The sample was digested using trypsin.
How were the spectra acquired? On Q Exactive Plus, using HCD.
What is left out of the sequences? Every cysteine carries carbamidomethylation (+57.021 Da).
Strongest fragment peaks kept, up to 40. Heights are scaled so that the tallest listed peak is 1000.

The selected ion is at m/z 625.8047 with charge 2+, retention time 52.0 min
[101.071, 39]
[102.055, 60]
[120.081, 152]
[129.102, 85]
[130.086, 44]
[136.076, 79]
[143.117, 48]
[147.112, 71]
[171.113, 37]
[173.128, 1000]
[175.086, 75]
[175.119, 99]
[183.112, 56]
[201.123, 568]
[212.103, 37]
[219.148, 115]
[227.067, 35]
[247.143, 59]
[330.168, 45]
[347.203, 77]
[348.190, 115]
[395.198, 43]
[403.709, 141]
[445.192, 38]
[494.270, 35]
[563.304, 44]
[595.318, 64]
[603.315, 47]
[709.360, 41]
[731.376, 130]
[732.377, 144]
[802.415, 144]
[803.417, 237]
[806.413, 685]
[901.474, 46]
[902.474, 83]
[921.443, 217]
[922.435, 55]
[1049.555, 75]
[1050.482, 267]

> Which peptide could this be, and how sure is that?
* SLEDPNTFATR [almost certain, 99%]

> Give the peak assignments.
* 173.128 = a2
* 806.413 = y7
* 201.123 = b2
* 1050.482 = y9
* 921.443 = y8
* 120.081 = Imm-F
* 403.709 = y7^2
* 175.119 = y1
* 347.203 = y3
* 595.318 = y5
* 102.055 = Imm-E
* 183.112 = b2-H2O
* 330.168 = b3
* 395.198 = y7-NH3^2
* 709.360 = y6
* 445.192 = b4
* 212.103 = int. PN
* 494.270 = y4

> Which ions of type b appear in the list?
b2, b3 and b4.

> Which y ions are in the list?
y1, y3, y4, y5, y6, y7, y8 and y9.